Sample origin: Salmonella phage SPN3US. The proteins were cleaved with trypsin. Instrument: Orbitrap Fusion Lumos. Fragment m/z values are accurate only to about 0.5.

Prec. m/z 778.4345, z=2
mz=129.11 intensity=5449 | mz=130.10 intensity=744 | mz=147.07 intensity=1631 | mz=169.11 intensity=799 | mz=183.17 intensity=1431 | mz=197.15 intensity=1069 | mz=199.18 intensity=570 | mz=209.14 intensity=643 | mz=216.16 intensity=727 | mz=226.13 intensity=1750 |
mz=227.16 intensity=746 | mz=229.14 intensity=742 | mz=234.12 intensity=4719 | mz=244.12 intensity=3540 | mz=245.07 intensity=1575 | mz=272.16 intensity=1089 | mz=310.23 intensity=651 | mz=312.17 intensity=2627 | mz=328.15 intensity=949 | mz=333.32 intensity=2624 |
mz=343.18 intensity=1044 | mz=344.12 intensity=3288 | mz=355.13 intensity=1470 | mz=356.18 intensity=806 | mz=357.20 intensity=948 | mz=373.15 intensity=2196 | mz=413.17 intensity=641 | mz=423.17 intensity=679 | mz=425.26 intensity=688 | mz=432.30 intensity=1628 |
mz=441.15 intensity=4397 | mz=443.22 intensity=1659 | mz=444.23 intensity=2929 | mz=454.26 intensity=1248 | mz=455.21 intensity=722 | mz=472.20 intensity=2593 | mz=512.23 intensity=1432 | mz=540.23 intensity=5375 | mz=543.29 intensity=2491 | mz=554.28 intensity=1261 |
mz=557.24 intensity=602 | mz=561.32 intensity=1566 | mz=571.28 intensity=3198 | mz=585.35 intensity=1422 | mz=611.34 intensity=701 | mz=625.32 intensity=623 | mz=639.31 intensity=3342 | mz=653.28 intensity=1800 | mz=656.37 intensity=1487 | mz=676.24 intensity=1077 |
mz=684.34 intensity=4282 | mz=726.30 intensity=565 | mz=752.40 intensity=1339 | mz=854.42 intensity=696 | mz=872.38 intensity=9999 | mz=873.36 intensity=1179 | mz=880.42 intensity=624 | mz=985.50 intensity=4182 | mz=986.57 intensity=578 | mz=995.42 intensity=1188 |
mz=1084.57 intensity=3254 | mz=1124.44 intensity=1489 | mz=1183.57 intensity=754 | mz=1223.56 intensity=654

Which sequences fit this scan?
KDEVVLPVDEVVSK
Confidence: 0.99
Alternative assignments: none in contention

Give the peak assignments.
y(1) +K (147.07); y(2) +S (234.12); y(3) +V (333.32); y(4) +V (432.30); y(5) +E (561.32); y(6) +D (676.24); y(8) +PV (872.38); y(9) +L (985.50); y(10) +V (1084.57); y(11) +V (1183.57); b(2) +KD (244.12); b(3) +E (373.15); b(4) +V (472.20); b(5) +V (571.28); b(6) +L (684.34); b(8) +PV (880.42); b(9) +D (995.42); b(10) +E (1124.44); b(11) +V (1223.56); y(1)-H2O (129.11); y(8)-H2O (854.42); b(2)-H2O (226.13); b(3)-H2O (355.13); b(4)-H2O (454.26); b(5)-NH3 (554.28); a(4) (444.23); a(6) (656.37); a(5) or y(5)-H2O (543.29); y(8) iso1 (873.36); y(9) iso1 (986.57)

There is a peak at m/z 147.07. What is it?
For m/z 147.07, the assignment is y(1): the last residue (K), charge 1+.

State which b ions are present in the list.
b2, b3, b4, b5, b6, b8, b9, b10 and b11.